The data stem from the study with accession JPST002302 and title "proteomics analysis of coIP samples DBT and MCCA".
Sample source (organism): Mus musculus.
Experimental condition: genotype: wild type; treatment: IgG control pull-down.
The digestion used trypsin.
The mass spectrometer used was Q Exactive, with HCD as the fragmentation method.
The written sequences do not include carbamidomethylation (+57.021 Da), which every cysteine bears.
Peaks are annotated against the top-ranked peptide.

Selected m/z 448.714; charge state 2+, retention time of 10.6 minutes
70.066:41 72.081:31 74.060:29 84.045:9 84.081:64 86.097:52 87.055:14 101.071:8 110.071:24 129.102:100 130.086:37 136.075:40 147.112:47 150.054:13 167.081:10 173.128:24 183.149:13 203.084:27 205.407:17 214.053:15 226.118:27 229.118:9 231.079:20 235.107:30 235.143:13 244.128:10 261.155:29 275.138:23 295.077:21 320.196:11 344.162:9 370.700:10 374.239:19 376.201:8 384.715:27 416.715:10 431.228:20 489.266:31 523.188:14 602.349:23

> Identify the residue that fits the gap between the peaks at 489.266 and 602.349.
The two peaks differ by 113.083; this matches leucine or isoleucine (L/I), residue mass 113.084.

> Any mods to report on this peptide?
Yes. To report: oxidation on M1 and oxidation on M2.

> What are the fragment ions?
147.112 y1 | 261.155 y2 | 374.239 y3 | 489.266 y4 | 602.349 y5 | 295.077 b2 | 523.188 b4 | 129.102 y1-H2O | 130.086 y1-NH3 | 244.128 y2-NH3 | 231.079 b2-CH4SO | 344.162 b3-CH4SO | 416.715 precursor-CH4SO 2+ | 84.081 imm. K-NH3 | 86.097 imm. L/I | 87.055 imm. N

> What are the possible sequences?
M(+15.99)M(+15.99)LDLNK [99%]

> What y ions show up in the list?
y1, y2, y3, y4 and y5.